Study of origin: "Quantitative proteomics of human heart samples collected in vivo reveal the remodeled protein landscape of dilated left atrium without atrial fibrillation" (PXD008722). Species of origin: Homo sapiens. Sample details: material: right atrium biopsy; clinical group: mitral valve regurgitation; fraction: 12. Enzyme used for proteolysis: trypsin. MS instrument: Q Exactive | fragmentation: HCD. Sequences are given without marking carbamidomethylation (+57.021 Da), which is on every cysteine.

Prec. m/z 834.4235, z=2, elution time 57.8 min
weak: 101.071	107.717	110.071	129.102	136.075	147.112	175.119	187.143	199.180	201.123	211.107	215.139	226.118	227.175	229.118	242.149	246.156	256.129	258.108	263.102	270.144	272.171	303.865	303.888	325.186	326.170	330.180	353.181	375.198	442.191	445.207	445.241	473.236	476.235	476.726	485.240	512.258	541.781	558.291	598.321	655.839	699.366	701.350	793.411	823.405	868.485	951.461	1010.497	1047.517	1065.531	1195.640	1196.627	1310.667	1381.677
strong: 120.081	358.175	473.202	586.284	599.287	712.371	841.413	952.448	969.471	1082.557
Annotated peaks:
imm. Q: 101.07
imm. H: 110.07
imm. F: 120.08
y1: 175.12
LI-CO internal: 199.18
LS internal: 201.12
b2: 211.11
LI internal: 227.18
DL internal: 229.12
IQ internal: 242.15
y2: 246.16
QE internal: 258.11
FD internal: 263.10
a3: 330.18
b3: 358.18
y3: 375.20
a4: 445.21
b4: 473.20
y8-H2O++: 476.24
y8-NH3++: 476.73
y8++: 485.24
y4: 512.26
y9++: 541.78
a5: 558.29
b5: 586.28
y10++: 598.32
y5: 599.29
y11++: 655.84
b6: 699.37
y6: 712.37
y7-H2O: 823.41
y7: 841.41
y8-H2O: 951.46
y8-NH3: 952.45
y8: 969.47
y9-NH3: 1065.53
y9: 1082.56
y10: 1195.64
y11: 1310.67
Call: LN[-17.0265]FDLIQELSHEAR 0.70
Observed mass: 1666.832 Da